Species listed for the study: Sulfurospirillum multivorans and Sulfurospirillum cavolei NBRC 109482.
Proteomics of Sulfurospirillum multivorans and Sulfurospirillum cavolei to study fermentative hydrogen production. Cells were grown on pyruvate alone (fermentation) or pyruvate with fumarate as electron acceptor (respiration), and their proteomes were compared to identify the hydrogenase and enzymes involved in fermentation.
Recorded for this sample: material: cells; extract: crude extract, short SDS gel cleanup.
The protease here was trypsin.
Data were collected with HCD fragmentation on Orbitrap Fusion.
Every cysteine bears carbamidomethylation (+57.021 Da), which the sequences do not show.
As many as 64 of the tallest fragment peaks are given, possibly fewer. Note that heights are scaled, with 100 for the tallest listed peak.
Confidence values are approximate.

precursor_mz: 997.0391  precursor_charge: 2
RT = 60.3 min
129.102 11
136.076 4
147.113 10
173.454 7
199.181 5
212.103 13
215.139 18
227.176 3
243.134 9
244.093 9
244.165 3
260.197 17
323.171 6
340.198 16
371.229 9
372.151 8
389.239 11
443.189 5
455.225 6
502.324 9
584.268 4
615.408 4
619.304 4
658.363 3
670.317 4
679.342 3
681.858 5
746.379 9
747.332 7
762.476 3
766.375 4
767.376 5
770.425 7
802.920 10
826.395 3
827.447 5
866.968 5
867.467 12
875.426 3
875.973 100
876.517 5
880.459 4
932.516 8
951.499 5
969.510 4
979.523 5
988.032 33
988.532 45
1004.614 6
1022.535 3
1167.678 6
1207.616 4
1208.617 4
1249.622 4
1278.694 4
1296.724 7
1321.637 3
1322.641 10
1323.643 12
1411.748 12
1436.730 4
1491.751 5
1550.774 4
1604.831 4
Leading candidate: ELPNKDEYKNFLLELK
Reliability: very high
Mods: none; Monoisotopic mass: 1992.0568 Da; Mass error: +3.4 ppm; Bond coverage: 15 of 15; Protein match: Citrate synthase (cisY, A0AA86DZI5); Position in protein: 96-111; Precursor neutral mass: 1992.064 Da; Residues whose order the peaks leave open: none
Peak labels:
- y1-H2O, 129.102
- immonium Y, 136.076
- y1, 147.113
- internal LL-CO, 199.181
- internal PN, 212.103
- a2, 215.139
- internal LL, 227.176
- b2, 243.134
- y2, 260.197
- internal PNK, 340.198
- y3-H2O, 371.229
- y3, 389.239
- internal PNKD, 455.225
- y4, 502.324
- internal PNKDE, 584.268
- y5, 615.408
- b6-H2O, 679.342
- b12²⁺, 746.379
- internal PNKDEY, 747.332
- y6, 762.476
- y12²⁺, 770.425
- b13²⁺, 802.920
- b7, 826.395
- y13²⁺, 827.447
- y14-H2O²⁺, 866.968
- y14-NH3²⁺, 867.467
- y14²⁺, 875.973
- y7, 876.517
- y15²⁺, 932.516
- precursor-H2O²⁺, 988.032
- precursor-NH3²⁺, 988.532
- y8, 1004.614
- y9, 1167.678
- y10, 1296.724
- y11, 1411.748
- b12, 1491.751
- b13, 1604.831
Further peaks fit a co-eluting peptide: DQQANIDANAALFNSAEAK, 2+, precursor 995.98. Ions: b2 244.093, b3 372.151, b4 443.189, y6 619.304, b6 670.317, y7 766.375, y13 1321.637